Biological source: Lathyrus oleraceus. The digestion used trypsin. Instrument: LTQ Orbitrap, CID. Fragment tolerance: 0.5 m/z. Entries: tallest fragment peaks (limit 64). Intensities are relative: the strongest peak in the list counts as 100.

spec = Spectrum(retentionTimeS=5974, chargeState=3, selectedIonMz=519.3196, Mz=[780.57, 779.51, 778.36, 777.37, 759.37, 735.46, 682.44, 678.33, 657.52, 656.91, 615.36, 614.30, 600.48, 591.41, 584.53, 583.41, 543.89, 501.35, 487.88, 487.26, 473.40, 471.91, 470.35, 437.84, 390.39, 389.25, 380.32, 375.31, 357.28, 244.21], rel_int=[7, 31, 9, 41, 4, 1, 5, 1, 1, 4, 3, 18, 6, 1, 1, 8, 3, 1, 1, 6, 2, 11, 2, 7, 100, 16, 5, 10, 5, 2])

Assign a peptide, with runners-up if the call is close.
DGKVTLYPVILLPK
Conf.: 0.99

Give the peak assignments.
244.21 y2, 357.28 y3, 380.32 b7-H2O 2+, 389.25 b7 2+, 390.39 y7 2+, 437.84 b8 2+, 470.35 y4, 471.91 y8 2+, 487.26 b9 2+, 543.89 b10 2+, 583.41 y5, 584.53 y5 isotope, 600.48 b11 2+, 614.30 b6, 615.36 b6 isotope, 656.91 b12 2+, 682.44 y6, 759.37 b7-H2O, 777.37 b7, 778.36 b7 isotope, 779.51 y7, 780.57 y7 isotope